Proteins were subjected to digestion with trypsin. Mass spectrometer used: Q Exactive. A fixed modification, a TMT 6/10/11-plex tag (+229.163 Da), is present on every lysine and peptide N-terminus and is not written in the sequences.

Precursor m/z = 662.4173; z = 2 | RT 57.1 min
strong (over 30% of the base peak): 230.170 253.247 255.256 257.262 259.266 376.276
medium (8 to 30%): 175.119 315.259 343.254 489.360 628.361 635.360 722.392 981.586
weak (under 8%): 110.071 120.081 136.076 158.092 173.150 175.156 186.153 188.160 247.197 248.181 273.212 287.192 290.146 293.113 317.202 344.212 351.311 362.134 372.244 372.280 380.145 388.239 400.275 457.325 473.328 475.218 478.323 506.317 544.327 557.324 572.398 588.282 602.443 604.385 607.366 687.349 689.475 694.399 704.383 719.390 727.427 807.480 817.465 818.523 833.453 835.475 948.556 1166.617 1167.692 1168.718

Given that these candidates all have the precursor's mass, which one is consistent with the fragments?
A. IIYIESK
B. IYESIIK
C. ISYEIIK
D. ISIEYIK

The answer is IYESIIK, option B. Matched b and y ions per candidate: 4 for A, 12 for B, 8 for C and 6 for D.

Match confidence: firm, 99%
Fragment matches: [(136.076, "immonium Y"), (230.170, "tag ion"), (315.259, "a1"), (343.254, "b1"), (362.134, "internal YES-H2O"), (376.276, "y1"), (380.145, "internal YES"), (478.323, "a2"), (489.360, "y2"), (506.317, "b2"), (602.443, "y3"), (607.366, "a3"), (635.360, "b3"), (689.475, "y4"), (694.399, "a4"), (704.383, "b4-H2O"), (722.392, "b4"), (807.480, "a5"), (817.465, "b5-H2O"), (818.523, "y5"), (835.475, "b5"), (948.556, "b6"), (981.586, "y6")]